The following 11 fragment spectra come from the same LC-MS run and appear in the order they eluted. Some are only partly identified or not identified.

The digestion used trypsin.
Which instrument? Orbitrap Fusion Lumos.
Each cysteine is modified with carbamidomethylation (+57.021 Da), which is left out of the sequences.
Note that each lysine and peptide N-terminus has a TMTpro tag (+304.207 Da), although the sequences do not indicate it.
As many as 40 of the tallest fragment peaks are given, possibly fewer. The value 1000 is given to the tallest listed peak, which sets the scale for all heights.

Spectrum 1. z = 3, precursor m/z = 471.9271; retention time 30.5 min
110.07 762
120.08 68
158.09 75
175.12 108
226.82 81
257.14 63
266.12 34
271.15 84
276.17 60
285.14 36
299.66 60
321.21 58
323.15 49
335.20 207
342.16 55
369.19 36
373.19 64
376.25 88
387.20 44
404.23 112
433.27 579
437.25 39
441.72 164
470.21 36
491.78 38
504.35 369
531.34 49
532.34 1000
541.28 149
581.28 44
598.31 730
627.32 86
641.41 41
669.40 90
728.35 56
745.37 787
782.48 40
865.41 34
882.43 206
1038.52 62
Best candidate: AGVHFGHQTR - 99%
Assigned peaks:
110.07: immonium H
120.08: immonium F
158.09: y1-NH3
175.12: y1
257.14: internal HF-CO
266.12: internal HQ
271.15: y4 2+
276.17: y2
285.14: internal HF
299.66: y5 2+
323.15: internal GHQ
335.20: b4 2+
342.16: internal HFG
373.19: y6 2+
376.25: b1
387.20: y3-NH3
404.23: y3
433.27: b2
437.25: b6 2+
441.72: y7 2+
470.21: internal FGHQ
504.35: a3
532.34: b3
541.28: y4
581.28: y5-NH3
598.31: y5
641.41: a4
669.40: b4
728.35: y6-NH3
745.37: y6
865.41: y7-NH3
882.43: y7
1038.52: y9

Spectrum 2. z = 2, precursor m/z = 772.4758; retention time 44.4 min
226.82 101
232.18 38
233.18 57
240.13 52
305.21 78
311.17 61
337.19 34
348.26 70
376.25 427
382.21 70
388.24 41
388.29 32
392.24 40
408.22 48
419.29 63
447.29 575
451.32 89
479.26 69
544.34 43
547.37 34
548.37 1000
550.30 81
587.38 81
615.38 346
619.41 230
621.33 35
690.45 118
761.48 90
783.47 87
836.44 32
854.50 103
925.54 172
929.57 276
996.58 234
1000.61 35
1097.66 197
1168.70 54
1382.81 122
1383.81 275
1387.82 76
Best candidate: AAPAPAAAAPK - 99%
Assigned peaks:
240.13: internal APA
305.21: tag ion
311.17: internal APAA
337.19: internal APAP
348.26: a1
376.25: b1
382.21: internal PAAAA
408.22: internal PAPAA
419.29: a2
447.29: b2
451.32: y1
479.26: internal PAPAAA
544.34: b3
548.37: y2
587.38: a4
615.38: b4
619.41: y3
690.45: y4
761.48: y5
783.47: b6
854.50: b7
925.54: b8
929.57: y7
996.58: b9
1000.61: y8
1097.66: y9
1168.70: y10

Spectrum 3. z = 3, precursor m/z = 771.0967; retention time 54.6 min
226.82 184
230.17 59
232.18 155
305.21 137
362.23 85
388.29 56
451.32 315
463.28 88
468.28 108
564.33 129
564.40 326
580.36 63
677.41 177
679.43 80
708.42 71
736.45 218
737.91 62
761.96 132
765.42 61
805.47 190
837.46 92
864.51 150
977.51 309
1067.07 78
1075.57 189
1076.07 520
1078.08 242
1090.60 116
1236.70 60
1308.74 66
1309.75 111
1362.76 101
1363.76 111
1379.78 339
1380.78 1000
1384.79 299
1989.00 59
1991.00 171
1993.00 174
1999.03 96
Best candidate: YMENSLKEQEK - 90%
Assigned peaks:
305.21: tag ion
451.32: y1
468.28: b1
580.36: y2
708.42: y3
737.91: b7 2+
765.42: prec-NH3 3+
837.46: y4
Looks chimeric with: GTTLQGDLK, charge 2, m/z 770.96; its peaks: b2 463.28, b3 564.33, y2 564.40, b4 677.41, y3 679.43, y4 736.45, b5 805.47, y5 864.51, b8 1090.60

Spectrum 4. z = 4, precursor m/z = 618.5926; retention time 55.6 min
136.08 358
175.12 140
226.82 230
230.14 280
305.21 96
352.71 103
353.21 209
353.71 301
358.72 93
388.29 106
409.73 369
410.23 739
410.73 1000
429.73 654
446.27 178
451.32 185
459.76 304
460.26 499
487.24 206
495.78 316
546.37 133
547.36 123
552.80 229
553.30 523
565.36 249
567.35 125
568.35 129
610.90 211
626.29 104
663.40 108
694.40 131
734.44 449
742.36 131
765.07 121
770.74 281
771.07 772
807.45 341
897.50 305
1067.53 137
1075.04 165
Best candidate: KQLLEYDDVANDQRR - 90%
Assigned peaks:
136.08: immonium Y
175.12: y1
230.14: y3 2+
305.21: tag ion
429.73: y7 2+
487.24: y8 2+
546.37: b4 2+
610.90: b5 2+
626.29: y10 2+
742.36: y6-NH3
807.45: b8 2+
Looks chimeric with: TIGSAYYTENK, charge 3, m/z 619.01; its peaks: y1 451.32, y2 565.36, b4 663.40, y3 694.40, b5 734.44, b6 897.50

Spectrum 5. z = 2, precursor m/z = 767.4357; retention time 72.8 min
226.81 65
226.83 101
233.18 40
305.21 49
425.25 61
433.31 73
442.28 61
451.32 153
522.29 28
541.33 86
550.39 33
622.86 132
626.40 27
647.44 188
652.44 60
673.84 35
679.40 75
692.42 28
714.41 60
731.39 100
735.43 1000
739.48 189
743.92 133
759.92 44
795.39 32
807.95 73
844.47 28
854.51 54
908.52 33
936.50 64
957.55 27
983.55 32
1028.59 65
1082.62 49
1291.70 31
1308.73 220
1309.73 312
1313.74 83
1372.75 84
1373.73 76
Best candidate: M(ox)VEDILAPGLR - 90%
Assigned peaks:
305.21: tag ion
425.25: y4-NH3
442.28: y4
626.40: y6
731.39: b4-CH4SO
735.43: prec-CH4SO 2+
739.48: y7
795.39: b4
844.47: b5-CH4SO
854.51: y8
957.55: b6-CH4SO
983.55: y9
1028.59: b7-CH4SO
1082.62: y10

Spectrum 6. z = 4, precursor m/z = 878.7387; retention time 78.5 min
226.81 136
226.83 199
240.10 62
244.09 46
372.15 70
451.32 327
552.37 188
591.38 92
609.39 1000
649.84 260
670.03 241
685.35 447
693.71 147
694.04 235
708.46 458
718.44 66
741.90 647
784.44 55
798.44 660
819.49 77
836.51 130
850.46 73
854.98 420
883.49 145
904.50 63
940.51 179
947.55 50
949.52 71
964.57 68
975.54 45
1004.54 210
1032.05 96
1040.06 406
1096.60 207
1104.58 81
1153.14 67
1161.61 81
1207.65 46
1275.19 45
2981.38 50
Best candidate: GLGVSGEAEGHALLLGNQALLNEQQVGTK - 99%
Assigned peaks:
244.09: internal NE
372.15: internal NEQ
451.32: y1
552.37: y2
591.38: y3-H2O
609.39: y3
649.84: b11 2+
685.35: b12 2+
708.46: y4
718.44: b5
741.90: b13 2+
784.44: y19 3+
798.44: b14 2+
819.49: y5-NH3
836.51: y5
854.98: b15 2+
883.49: b16 2+
904.50: b7
940.51: b17 2+
947.55: y6-NH3
964.57: y6
975.54: b8
1004.54: b18 2+
1040.06: b19 2+
1096.60: b20 2+
1104.58: b9
1153.14: b21 2+
1161.61: b10
1207.65: y8

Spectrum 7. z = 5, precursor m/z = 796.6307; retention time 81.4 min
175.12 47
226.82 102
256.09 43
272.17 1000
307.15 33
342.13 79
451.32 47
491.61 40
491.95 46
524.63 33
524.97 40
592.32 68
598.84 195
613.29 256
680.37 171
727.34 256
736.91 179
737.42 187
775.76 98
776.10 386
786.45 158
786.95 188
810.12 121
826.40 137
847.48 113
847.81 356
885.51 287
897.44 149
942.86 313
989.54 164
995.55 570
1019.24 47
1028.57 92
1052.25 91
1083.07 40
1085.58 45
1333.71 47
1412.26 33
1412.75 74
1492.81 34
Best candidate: TADGKDYLVVATTRPETLLGDTGVAVNPEDPR - 90%
Assigned peaks:
175.12: y1
272.17: y2
307.15: y5 2+
342.13: internal PED
592.32: b3
598.84: b6 2+
613.29: y5
680.37: b7 2+
727.34: y6
736.91: b8 2+
737.42: b8 2+ isotope
776.10: b16 3+
786.45: b9 2+
786.95: b9 2+ isotope
826.40: y7
847.48: b18 3+
897.44: y8

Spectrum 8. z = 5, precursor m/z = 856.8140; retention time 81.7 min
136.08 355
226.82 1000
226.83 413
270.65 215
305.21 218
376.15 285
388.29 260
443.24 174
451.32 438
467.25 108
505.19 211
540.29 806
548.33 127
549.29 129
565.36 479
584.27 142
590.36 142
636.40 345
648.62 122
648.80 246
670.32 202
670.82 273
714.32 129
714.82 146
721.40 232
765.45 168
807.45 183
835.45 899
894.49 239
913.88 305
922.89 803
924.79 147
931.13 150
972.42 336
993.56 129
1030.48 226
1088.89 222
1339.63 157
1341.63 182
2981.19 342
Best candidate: EGNDFYHEMTDSNVIDKVSLVYGQM(ox)NEPPGNR - 90%
Assigned peaks:
136.08: immonium Y
270.65: y5 2+
305.21: tag ion
443.24: y4
540.29: y5
584.27: b7 2+
648.80: b8 2+
714.32: b9 2+
714.82: b9 2+ isotope
913.88: b13-H2O 2+
922.89: b13 2+
972.42: b14 2+
1030.48: b6
Looks chimeric with: WVMNPYDEYAVEEANK, charge 3, m/z 856.10; its peaks: y1 451.32, y2 565.36, b2 590.36, y3 636.40, b3 721.40, y4 765.45, b4 835.45, y5 894.49, b8 1339.63

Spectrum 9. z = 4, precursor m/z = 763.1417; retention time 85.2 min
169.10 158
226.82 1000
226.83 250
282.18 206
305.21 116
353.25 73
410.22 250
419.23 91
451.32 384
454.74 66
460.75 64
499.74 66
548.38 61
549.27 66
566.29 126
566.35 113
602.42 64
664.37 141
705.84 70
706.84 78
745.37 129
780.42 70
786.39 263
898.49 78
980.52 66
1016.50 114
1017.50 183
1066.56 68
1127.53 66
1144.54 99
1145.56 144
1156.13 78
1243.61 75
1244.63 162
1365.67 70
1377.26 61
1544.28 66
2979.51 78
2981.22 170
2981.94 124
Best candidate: NM(ox)ITGAAQMDGAILVVAATDGPMPQTR - 60%; something else - 40%
Assigned peaks:
305.21: tag ion
549.27: b2-NH3
566.29: b2
780.42: b4
786.39: y7
1127.53: y11-NH3
1144.54: y11
1243.61: y12

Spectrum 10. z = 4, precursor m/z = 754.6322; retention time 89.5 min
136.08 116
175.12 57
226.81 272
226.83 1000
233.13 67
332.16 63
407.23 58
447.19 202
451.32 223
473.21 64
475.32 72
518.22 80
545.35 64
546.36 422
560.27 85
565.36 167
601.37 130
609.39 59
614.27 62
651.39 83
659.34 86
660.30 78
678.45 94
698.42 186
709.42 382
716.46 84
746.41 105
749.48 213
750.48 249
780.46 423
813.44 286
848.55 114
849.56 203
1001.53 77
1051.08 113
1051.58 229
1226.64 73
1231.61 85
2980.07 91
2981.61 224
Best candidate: GLAYAPYADLVWCETSTPDLELAR - 90%
Assigned peaks:
136.08: immonium Y
175.12: y1
332.16: internal YAP
407.23: y7 2+
447.19: internal PYAD
475.32: b2
546.36: b3
560.27: internal PYADL
601.37: y5
659.34: internal PYADLV
709.42: b4
780.46: b5
813.44: y7
1001.53: y9
1226.64: b9
1231.61: y11

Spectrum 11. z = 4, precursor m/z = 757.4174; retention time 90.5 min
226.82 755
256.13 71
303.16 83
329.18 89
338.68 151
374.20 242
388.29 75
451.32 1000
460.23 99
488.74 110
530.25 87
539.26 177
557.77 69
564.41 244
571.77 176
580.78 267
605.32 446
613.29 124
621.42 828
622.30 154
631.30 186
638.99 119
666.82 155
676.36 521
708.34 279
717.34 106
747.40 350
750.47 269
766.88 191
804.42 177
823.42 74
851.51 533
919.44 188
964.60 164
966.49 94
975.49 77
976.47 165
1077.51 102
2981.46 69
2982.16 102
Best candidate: ANDAAGDGTTTATVLAQSIITEGLK - 99%
Assigned peaks:
329.18: internal QSI
451.32: y1
564.41: y2
605.32: b3
621.42: y3
676.36: b4
747.40: b5
750.47: y4
804.42: b6
851.51: y5
919.44: b7
964.60: y6
976.47: b8
1077.51: b9